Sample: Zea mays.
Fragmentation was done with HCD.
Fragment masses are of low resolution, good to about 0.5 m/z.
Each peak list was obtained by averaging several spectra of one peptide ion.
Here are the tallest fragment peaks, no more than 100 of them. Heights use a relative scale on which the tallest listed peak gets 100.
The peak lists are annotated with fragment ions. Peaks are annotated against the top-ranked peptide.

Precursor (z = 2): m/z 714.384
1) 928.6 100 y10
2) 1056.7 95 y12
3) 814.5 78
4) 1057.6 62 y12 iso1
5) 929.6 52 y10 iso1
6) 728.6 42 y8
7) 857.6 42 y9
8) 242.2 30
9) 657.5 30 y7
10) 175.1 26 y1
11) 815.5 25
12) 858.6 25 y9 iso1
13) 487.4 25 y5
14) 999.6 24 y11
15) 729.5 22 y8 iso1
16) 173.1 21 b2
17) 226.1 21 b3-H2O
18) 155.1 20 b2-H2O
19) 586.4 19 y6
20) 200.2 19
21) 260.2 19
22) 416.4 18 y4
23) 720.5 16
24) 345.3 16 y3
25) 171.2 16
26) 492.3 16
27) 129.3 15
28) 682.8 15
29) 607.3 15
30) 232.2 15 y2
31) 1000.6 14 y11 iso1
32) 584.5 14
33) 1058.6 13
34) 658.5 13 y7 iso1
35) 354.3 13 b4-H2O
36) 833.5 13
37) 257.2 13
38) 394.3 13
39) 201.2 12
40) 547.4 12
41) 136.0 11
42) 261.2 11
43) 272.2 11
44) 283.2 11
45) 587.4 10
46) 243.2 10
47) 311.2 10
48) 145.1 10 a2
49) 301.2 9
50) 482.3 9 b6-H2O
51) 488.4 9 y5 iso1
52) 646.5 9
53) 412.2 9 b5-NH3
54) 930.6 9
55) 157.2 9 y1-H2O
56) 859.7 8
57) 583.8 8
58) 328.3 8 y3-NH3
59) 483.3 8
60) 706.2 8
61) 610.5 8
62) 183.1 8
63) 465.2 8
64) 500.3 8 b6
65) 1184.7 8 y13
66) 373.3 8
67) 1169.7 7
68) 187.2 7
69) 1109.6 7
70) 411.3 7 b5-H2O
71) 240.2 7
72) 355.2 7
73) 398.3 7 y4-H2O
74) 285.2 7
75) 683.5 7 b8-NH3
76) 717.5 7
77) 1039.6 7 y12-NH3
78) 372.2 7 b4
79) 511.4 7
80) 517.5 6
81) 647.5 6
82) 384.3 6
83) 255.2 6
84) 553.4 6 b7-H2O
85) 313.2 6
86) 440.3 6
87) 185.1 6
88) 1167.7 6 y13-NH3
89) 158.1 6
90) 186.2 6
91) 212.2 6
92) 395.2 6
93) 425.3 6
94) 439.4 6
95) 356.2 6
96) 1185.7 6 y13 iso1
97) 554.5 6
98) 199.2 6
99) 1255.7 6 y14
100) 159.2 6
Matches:
1. ATAQGAAEAAVAAIGR - confident, 99%
Calculated monoisotopic mass: 1426.7528 Da